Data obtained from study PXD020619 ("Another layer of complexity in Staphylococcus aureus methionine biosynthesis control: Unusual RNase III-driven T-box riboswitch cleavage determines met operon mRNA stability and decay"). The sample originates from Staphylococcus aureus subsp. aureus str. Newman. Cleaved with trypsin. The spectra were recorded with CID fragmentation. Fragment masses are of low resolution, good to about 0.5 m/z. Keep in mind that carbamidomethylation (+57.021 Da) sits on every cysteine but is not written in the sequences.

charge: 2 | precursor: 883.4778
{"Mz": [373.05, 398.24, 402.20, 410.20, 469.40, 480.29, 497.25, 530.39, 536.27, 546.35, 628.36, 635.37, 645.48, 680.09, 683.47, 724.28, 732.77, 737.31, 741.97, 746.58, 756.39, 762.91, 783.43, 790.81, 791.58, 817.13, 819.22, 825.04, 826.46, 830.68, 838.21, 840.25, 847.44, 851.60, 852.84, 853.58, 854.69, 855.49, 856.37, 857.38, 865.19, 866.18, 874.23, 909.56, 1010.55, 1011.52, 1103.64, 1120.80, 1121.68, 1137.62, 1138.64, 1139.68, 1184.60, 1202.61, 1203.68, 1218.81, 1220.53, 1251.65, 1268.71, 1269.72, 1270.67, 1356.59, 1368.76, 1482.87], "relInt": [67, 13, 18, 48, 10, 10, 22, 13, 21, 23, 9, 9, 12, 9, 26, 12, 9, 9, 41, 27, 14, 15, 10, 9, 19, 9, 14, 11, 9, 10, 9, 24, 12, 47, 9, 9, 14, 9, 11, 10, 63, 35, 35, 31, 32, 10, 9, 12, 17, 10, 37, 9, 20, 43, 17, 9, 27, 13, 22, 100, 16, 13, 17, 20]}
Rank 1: SPVNVMQTYTVK[Label:13C(6)15N(2)]PGTK[Label:13C(6)15N(2)] (confident, 99%)
PTMs: a heavy SILAC label on K12 and a heavy SILAC label on K16
Chemical formula: C65[13C]12H128N16[15N]4O24S
Calculated mass: 1764.9415 Da
Precursor error: -0.3 ppm
Explained intensity: 55%
Residues whose order the peaks leave open: S1-P2, P13-K16
Assignments:
b4 398.24
y4 410.20
b5-NH3 480.29
b5 497.25
y5 546.35
b6 628.36
y11²⁺ 635.37
y6 645.48
y13²⁺ 741.97
y7 746.58
b7 756.39
y14²⁺ 791.58
y15²⁺ or b8-NH3 840.25
p-H2O²⁺ 874.23
y8 909.56
y9 1010.55
y9 iso1 1011.52
b10 or y10-NH3 1121.68
y10 1138.64
y10 iso1 1139.68
b11-H2O 1202.61
b11-H2O iso1 1203.68
b11 1220.53
y11-H2O 1251.65
y11 1269.72
y11 iso1 1270.67
b12 1356.59
y12 1368.76
y13 1482.87